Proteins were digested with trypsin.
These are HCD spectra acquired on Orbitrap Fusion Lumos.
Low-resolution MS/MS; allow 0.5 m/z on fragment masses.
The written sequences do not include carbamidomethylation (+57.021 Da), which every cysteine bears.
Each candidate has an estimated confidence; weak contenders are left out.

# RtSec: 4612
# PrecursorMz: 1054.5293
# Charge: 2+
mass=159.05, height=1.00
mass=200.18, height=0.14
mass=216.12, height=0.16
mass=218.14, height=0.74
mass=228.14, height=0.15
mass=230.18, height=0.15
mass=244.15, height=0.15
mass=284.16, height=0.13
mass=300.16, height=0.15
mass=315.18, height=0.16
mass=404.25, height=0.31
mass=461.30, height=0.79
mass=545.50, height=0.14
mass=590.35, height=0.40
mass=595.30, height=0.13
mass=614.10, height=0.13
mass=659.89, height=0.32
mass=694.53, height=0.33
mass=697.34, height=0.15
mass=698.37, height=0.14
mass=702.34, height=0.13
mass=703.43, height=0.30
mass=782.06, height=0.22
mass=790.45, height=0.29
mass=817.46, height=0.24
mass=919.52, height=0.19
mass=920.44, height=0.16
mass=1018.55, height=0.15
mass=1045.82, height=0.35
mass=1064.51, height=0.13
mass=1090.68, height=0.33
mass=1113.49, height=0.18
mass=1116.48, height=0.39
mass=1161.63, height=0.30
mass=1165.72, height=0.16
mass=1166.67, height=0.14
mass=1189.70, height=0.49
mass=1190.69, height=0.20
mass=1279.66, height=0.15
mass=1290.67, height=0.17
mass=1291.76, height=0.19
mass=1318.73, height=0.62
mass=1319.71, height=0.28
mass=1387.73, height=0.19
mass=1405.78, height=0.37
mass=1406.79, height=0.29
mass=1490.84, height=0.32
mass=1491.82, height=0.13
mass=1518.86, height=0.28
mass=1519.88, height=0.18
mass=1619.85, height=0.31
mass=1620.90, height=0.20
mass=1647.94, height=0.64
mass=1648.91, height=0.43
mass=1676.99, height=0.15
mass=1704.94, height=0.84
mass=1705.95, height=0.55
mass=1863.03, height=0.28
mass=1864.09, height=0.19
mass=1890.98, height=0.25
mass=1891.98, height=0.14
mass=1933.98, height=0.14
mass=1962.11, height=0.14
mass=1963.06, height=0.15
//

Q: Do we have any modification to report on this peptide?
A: No modifications to list.

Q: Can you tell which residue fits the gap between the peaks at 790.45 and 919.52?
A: Measured gap 129.07 versus residue mass 129.04: a match to glutamate (E).

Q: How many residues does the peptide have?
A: 18 residues.

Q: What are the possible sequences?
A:
- LGLFDRDSWVESLEGWAK (almost certain, 99%)

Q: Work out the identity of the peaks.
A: Imm-W (159.05), y2-18 (200.18), y2 (218.14), b3 (284.16), y3 (404.25), y4 (461.30), y5 (590.35), b11^2+ (659.89), b6 (702.34), y6 (703.43), y13^2+ (782.06), y7 (790.45), b7 (817.46), y8 (919.52), y9 (1018.55), precursor-18^2+ (1045.82), b9 (1090.68), b10 (1189.70), b10 M+1 (1190.69), y11 (1291.76), b11 (1318.73), b11 M+1 (1319.71), b12-18 (1387.73), b12 (1405.78), y12 (1406.79), b13 (1518.86), b13 M+1 (1519.88), b14 (1647.94), b14 M+1 (1648.91), b15 (1704.94), b15 M+1 (1705.95), a16 (1863.03), b16 (1890.98), b16 M+1 (1891.98), b17 (1962.11), b17 M+1 (1963.06)

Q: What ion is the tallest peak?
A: m/z 159.05: Imm-W, the immonium ion of tryptophan.